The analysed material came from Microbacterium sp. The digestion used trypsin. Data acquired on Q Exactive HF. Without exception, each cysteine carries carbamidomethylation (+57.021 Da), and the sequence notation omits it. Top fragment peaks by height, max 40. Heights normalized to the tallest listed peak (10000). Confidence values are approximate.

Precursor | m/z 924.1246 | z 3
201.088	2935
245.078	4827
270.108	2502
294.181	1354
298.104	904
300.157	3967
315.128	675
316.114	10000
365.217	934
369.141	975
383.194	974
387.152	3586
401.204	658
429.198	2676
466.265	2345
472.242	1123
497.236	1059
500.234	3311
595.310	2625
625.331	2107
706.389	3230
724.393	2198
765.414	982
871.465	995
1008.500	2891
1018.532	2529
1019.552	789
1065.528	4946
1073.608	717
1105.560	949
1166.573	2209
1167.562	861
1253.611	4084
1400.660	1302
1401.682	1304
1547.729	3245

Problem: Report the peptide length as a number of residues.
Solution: Length: 27 residues.

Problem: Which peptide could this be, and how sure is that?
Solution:
* LADEAPGDLNKVFFSTGGGEAVETAFK | 99%

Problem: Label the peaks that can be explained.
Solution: 294.181 [y2] | 365.217 [y3] | 466.265 [y4] | 595.310 [y5] | 765.414 [y7] | 1008.500 [y10] | 1065.528 [y11] | 1166.573 [y12] | 1253.611 [y13] | 1400.660 [y14] | 1547.729 [y15] | 300.157 [b3] | 429.198 [b4] | 500.234 [b5] | 401.204 [a4] | 472.242 [a5] | 201.088 [EA internal] | 245.078 [DE internal] | 270.108 [PGD internal] | 298.104 [ADE-H2O internal] | 315.128 [GGEA internal] | 316.114 [ADE internal] | 383.194 [PGDL internal] | 387.152 [ADEA internal] | 497.236 [PGDLN internal] | 625.331 [PGDLNK internal]

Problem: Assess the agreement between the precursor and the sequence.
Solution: Theoretical m/z 924.1239; mass error +0.8 ppm.